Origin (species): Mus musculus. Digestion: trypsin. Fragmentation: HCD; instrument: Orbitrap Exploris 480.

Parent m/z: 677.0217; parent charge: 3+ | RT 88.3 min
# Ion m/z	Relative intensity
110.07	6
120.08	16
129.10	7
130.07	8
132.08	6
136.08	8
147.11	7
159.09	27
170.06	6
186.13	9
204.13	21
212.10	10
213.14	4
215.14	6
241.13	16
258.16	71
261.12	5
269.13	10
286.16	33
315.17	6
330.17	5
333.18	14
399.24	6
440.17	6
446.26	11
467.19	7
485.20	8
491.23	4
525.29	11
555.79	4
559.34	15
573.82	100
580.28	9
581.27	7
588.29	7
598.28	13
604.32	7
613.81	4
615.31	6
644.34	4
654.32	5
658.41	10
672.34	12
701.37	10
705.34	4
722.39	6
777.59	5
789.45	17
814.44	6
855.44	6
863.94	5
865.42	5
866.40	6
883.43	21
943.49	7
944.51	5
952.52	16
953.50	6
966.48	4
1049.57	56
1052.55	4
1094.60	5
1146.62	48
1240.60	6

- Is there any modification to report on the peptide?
  The answer is no.

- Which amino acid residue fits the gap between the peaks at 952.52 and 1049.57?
  Here the gap is 97.05, a match for proline (P) with its residue mass of 97.05.

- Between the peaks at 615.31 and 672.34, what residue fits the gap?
  The separation is 57.03, consistent with glycine (G) at residue mass 57.02.

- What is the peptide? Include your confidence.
  WVLTDGPNPPYMVLLEGK
Posterior probability: 99%

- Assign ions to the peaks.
  129.10: y1-H2O; 136.08: immonium Y; 147.11: y1; 159.09: immonium W; 204.13: y2; 212.10: PN internal; 215.14: LT internal; 258.16: a2; 261.12: PY internal; 269.13: GPN internal; 286.16: b2; 315.17: y3-H2O; 333.18: y3; 399.24: b3; 446.26: y4; 491.23: PYMV internal; 525.29: y9++; 559.34: y5; 573.82: y10++; 604.32: PYMVL internal; 615.31: b5; 644.34: a6; 654.32: b6-H2O; 658.41: y6; 672.34: b6; 701.37: PPYMVL internal; 789.45: y7; 855.44: a8; 863.94: y16-NH3++; 865.42: b8-H2O; 866.40: b8-NH3; 883.43: b8; 952.52: y8; 1049.57: y9; 1146.62: y10; 1240.60: b11

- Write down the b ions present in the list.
  b2, b3, b5, b6, b8 and b11.